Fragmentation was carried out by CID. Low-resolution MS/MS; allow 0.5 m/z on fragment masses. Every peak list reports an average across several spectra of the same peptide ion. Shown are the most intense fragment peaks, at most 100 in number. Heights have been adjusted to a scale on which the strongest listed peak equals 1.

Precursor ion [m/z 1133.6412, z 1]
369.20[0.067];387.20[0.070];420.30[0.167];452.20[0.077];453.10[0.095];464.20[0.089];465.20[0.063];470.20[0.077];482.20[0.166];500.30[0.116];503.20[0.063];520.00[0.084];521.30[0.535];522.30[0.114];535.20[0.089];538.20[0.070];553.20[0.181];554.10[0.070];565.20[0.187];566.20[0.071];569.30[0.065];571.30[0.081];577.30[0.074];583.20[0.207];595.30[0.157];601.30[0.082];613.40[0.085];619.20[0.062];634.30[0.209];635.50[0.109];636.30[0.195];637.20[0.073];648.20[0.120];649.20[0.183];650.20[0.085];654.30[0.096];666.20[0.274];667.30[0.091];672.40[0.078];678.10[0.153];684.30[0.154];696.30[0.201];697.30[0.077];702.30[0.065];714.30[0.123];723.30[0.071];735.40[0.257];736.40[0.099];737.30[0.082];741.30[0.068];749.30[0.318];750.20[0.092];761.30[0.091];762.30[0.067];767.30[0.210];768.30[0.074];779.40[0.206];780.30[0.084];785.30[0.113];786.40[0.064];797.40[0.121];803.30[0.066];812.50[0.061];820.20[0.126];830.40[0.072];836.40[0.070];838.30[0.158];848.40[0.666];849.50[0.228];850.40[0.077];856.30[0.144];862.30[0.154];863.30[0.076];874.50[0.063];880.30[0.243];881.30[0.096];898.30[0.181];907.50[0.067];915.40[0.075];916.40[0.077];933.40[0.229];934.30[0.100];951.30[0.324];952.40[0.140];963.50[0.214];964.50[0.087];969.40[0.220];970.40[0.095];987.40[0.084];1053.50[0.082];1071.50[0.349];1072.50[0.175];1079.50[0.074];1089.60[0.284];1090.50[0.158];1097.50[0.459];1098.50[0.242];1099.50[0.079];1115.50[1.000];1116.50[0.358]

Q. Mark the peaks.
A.
* 420.30 = y4
* 521.30 = y5
* 634.30 = y6
* 735.40 = y7
* 848.40 = y8
* 963.50 = y9
* 500.30 = b5
* 613.40 = b6
* 714.30 = b7
* 482.20 = b5-H2O
* 595.30 = b6-H2O
* 696.30 = b7-H2O
* 797.40 = b8-H2O
* 969.40 = b10-H2O
* 1115.50 = parent-H2O
* 522.30 = y5 isotope
* 697.30 = b7-H2O isotope
* 736.40 = y7 isotope
* 849.50 = y8 isotope
* 964.50 = y9 isotope
* 970.40 = b10-H2O isotope

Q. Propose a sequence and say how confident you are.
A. GLDITITTTAK
Confidence: very high, 99%

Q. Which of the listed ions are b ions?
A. b5, b6 and b7.

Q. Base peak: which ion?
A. The signal at m/z 1115.50 is annotated parent-H2O: the whole peptide after loss of water.

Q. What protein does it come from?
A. Large ribosomal subunit protein uL5 (rplE, P62399), residues 151 to 161.